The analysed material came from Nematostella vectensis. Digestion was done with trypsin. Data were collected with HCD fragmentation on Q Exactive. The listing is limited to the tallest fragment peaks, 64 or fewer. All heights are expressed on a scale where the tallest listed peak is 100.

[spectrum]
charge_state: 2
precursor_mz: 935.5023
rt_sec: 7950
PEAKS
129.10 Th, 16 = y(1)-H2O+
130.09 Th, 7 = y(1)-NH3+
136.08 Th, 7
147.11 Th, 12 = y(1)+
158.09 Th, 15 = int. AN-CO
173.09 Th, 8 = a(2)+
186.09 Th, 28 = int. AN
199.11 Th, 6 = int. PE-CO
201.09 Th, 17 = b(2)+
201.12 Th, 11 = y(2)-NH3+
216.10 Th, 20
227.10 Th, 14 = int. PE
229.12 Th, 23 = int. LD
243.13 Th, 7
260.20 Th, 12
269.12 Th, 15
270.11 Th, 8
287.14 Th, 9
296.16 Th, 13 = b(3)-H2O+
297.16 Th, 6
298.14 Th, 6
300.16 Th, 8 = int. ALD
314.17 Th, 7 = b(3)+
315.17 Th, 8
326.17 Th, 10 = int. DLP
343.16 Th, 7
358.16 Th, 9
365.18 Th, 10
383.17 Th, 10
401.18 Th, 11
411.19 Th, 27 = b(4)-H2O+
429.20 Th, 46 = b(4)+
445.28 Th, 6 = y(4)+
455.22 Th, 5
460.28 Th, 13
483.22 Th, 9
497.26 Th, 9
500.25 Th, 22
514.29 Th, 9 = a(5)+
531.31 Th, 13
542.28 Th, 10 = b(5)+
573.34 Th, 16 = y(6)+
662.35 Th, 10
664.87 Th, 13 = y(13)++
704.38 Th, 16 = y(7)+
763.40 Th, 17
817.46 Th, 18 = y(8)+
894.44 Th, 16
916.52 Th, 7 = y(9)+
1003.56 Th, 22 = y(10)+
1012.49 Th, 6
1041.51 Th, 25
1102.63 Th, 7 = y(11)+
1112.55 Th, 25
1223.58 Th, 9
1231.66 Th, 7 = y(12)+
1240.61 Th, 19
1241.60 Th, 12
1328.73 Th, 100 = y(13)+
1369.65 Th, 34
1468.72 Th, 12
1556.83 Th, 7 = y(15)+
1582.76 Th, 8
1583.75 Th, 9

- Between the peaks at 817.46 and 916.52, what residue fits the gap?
  Observed 99.06, residue mass 99.07, matched to valine (V).

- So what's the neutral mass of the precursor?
  M = (m/z − 1.00728) × 2 = 1868.990 Da.

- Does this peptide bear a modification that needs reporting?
  No reportable modification.

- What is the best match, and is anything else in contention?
    EALDLPEVSVLMGANLAK (prob. 99%)

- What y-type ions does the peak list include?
  y1, y4, y6, y7, y8, y9, y10, y11, y12, y13 and y15.

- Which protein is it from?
  Glycerol-3-phosphate dehydrogenase [NAD(+)] (NEMVEDRAFT_v1g211642, A7SFV6), residues 142 to 159.

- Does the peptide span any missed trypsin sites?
  No, none.

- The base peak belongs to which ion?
  The peak at m/z 1328.73 comes from y(13)+, that is, the last 13 residues (PEVSVLMGANLAK), charge 1+.